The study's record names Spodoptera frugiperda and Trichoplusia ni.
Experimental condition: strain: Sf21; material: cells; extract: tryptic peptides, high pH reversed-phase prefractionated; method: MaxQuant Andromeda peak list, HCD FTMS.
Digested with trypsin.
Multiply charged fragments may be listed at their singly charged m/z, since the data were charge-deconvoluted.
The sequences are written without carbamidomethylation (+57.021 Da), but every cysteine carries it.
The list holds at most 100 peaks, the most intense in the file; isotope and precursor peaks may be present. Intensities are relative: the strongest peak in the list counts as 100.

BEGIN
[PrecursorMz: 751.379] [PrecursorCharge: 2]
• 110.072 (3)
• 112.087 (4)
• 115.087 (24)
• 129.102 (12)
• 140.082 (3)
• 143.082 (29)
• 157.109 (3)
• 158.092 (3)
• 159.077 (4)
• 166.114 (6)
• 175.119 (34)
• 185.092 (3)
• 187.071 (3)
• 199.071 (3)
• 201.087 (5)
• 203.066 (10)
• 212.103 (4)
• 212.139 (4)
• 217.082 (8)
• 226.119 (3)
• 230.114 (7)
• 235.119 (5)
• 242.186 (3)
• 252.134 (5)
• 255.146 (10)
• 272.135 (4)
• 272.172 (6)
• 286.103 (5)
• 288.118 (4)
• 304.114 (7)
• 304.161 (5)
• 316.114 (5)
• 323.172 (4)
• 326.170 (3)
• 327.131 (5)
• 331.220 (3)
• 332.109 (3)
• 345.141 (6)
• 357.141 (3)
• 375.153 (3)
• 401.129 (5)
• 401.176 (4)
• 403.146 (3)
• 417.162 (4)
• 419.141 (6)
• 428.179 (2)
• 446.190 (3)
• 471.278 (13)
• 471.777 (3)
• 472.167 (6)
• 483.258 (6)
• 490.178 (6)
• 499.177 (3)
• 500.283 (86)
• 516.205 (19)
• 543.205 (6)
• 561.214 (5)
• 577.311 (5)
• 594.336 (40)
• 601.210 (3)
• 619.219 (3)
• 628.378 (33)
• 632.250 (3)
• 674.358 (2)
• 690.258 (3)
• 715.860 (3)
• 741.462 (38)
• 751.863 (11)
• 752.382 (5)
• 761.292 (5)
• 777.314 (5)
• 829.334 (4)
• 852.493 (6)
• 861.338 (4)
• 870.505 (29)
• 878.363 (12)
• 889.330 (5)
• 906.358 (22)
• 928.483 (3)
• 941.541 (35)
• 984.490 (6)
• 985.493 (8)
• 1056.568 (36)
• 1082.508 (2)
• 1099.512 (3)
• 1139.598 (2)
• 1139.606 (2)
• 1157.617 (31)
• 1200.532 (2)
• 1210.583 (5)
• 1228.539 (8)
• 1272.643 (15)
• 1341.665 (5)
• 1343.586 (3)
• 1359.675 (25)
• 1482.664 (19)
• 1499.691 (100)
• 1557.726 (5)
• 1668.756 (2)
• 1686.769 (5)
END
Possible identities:
1) AASDTDAELKPVER - firm
PTMs: none | Molecular formula: C62H104N18O25 | Calculated monoisotopic mass: 1500.7420 Da | Matched intensity: 59% | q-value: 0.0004 | Order not fixed by the main ion series: P11-V12
Ions assigned:
ion	m/z
y1	175.119
y2	304.161
y4	500.283
y5	628.378
y6	741.462
y7	870.505
y8	941.541
y8++	471.278
y9	1056.568
y10	1157.617
y11	1272.643
y12	1359.675
y13++	715.860
b2	143.082
b3	230.114
b4	345.141
b5	446.190
b6	561.214
b7	632.250
b8	761.292
y1-H2O	157.109
y1-NH3	158.092
y4-NH3	483.258
y7-H2O	852.493
y10-H2O	1139.606
y12-H2O	1341.665
b3-H2O	212.103
b4-H2O	327.131
b5-H2O	428.179
b6-H2O	543.205
b11-NH3	1082.508
a2	115.087
int AS	159.077
int DA	187.071
int DT-H2O	199.071
int AE	201.087
int SD	203.066
int DT	217.082
int LK	242.186
int SDT-H2O	286.103
int TDA	288.118
int SDT	304.114
int DAE	316.114
int PVE	326.170
int DTD	332.109
int ASDT	375.153
int DTDA	403.146
int TDAE	417.162
int SDTD	419.141
Imm-R-NH3	112.087
y8++ isotope	471.777